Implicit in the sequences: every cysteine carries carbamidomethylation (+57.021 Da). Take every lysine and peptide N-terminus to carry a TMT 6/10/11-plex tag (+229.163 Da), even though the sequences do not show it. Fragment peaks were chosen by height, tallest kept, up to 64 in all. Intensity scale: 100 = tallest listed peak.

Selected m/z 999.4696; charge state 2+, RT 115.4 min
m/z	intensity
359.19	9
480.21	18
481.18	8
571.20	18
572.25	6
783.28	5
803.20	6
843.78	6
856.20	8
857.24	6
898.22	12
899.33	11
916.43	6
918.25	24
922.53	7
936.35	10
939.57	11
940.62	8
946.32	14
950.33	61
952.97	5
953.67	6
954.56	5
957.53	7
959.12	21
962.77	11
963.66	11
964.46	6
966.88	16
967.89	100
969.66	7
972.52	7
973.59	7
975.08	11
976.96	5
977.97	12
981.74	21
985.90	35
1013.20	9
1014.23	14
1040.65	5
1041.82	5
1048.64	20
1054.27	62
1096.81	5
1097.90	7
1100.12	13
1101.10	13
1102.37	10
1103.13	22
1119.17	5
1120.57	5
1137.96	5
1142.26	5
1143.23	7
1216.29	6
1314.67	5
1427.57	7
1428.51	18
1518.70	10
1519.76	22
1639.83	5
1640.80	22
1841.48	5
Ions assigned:
- 480.21: y4
- 856.20: y8
- 1100.12: y10 +DE
- 1314.67: y12 +VD
- 1427.57: y13 +L
- 1639.83: y15 +PD
- 359.19: b1 +E
- 571.20: b3 +PD
- 783.28: b5 +LV
- 898.22: b6 +D
- 1013.20: b7 +D
- 1142.26: b8 +E
- 1518.70: b12
- 481.18: y4 iso1
- 572.25: b3 iso1
Leading candidate: EPDLVDDEGFGDGFTR
Match probability: 0.99
Other contenders: none in contention
Molecular formula: C84[13C]4H129N20[15N]O32
Error: +1.5 ppm
Bond coverage: 8 of 15
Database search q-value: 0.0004
Observed mass: 1996.925 Da

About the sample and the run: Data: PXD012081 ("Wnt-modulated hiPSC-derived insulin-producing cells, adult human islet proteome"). In terms of species, the sample is from Homo sapiens. Recorded for this sample: run type: fraction series; material: hiPSC-derived pancreatic endocrine cells and adult pancreatic islets (mixed in TMT pool); extract: basic pH reversed-phase peptide fraction. The peptides come from proteins digested with trypsin. The instrument in this experiment was Orbitrap Fusion; ions were fragmented by CID. The fragment scans are low resolution (about ±0.5 m/z).